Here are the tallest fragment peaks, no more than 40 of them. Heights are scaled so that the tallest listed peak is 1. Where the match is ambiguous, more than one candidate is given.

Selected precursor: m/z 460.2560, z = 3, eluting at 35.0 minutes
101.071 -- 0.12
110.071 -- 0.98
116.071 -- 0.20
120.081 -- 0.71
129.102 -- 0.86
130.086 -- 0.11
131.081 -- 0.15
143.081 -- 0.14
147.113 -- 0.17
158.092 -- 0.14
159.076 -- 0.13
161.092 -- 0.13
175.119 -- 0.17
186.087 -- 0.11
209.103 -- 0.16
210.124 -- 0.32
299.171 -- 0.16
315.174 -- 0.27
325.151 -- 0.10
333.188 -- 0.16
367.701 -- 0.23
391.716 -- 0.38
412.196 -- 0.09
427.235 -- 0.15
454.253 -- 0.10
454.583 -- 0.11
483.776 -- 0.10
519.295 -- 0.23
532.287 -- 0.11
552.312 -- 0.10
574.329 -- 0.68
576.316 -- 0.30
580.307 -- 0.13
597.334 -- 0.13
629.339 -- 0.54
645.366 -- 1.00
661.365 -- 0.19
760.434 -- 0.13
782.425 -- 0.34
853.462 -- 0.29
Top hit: [+27.9949]-AKNALAHALQSAR (confidence 85%)
Mods: formylation on the N-terminus | Elemental formula: C58H99N21O18 | Cleavages seen: 9 of 12 | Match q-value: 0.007 | Observed mass: 1377.746 Da
What each peak is: 101.071 = Imm-Q, 110.071 = Imm-H, 131.081 = int. SA-28, 158.092 = y1-17, 159.076 = int. SA, 175.119 = y1, 186.087 = int. NA, 209.103 = int. AH, 210.124 = b2-18, 299.171 = b6^2, 315.174 = y3-18, 325.151 = b3-17, 333.188 = y3, 367.701 = b7^2, 391.716 = y7^2, 427.235 = y8^2, 454.253 = prec-18^3, 454.583 = prec-17^3, 483.776 = y9^2, 519.295 = y10^2, 574.329 = y5, 576.316 = y11^2, 580.307 = b6-17, 597.334 = b6, 645.366 = y6, 782.425 = y7, 853.462 = y8

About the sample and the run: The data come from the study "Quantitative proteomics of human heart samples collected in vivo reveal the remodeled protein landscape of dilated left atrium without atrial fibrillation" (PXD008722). Organism of origin: Homo sapiens. The enzyme used for digestion was trypsin. Data were collected with HCD fragmentation on Q Exactive.